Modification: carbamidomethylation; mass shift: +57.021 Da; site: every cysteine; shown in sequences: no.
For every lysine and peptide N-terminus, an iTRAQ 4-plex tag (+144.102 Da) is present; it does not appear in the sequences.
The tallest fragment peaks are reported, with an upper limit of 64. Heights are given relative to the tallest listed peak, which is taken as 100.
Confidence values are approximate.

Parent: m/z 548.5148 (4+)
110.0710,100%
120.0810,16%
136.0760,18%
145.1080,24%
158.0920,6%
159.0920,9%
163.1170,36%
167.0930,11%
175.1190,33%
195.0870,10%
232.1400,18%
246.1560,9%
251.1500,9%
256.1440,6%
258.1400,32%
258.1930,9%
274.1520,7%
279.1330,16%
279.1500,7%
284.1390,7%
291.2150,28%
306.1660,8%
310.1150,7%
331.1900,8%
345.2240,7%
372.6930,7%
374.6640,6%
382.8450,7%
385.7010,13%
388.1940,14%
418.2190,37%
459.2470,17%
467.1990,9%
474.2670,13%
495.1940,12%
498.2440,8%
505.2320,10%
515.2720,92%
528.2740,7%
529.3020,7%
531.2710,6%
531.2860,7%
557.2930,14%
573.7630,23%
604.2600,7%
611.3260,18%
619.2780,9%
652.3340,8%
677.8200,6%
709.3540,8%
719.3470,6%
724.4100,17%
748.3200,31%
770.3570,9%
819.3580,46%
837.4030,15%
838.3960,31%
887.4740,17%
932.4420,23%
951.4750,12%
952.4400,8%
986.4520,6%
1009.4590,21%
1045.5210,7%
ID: WQCEALLHGDQGHPWGR
Posterior probability: 99%
Elemental formula: C94[13C]3H139N30[15N]O26S; Precursor mass error: +0.1 ppm; Intensity explained: 62%; Bond coverage: 16 of 16; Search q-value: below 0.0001
What each peak is: 110.0710 (Imm-H), 145.1080 (tag ion), 158.0920 (y1-NH3), 159.0920 (Imm-W), 167.0930 (int HG-CO), 175.1190 (y1), 195.0870 (int HG), 232.1400 (y2), 251.1500 (int LH), 256.1440 (int PW-CO), 258.1400 (y4++), 284.1390 (int PW), 310.1150 (int HGD), 331.1900 (b1), 382.8450 (y10+++), 418.2190 (y3), 459.2470 (b2), 498.2440 (y4-NH3), 505.2320 (y9++), 515.2720 (y4), 573.7630 (y10++), 619.2780 (b3), 652.3340 (y5), 677.8200 (b10++), 709.3540 (y6), 748.3200 (b4), 770.3570 (b12++), 819.3580 (b5), 932.4420 (b6), 952.4400 (y8), 1009.4590 (y9), 1045.5210 (b7)

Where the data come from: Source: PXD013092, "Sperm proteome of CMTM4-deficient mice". In terms of species, the sample is from Mus musculus. Experimental condition: material: sperm; itraq mix: Cmtm4 knockout and wild type. Proteins were proteolysed with trypsin. Source instrument: Q Exactive.